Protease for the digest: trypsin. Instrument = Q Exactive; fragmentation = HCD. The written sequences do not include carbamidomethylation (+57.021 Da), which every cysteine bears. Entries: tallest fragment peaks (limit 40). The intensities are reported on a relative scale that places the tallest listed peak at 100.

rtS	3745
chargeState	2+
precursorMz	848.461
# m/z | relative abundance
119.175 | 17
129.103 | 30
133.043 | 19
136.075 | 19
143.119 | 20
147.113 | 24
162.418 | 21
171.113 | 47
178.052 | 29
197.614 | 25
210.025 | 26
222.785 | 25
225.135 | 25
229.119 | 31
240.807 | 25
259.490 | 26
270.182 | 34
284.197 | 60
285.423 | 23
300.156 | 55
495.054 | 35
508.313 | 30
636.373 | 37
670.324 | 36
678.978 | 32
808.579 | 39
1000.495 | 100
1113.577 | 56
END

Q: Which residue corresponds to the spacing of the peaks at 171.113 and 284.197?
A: The observed gap, 113.084, agrees with the residue mass of leucine or isoleucine (L/I), 113.084.

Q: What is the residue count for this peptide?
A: 15 residues.

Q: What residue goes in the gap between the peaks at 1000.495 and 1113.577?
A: Subtraction gives 113.082, which matches the residue mass of leucine or isoleucine (L/I) (113.084).

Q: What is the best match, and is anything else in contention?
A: IGLVEALCGFQFTLK [secure]

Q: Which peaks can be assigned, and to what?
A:
  129.103 y1-H2O
  133.043 immonium C(cam)
  143.119 a2
  147.113 y1
  171.113 b2
  270.182 int GLV
  284.197 b3
  300.156 int VEA
  508.313 y4
  636.373 y5
  1000.495 y8
  1113.577 y9

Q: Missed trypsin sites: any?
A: None present.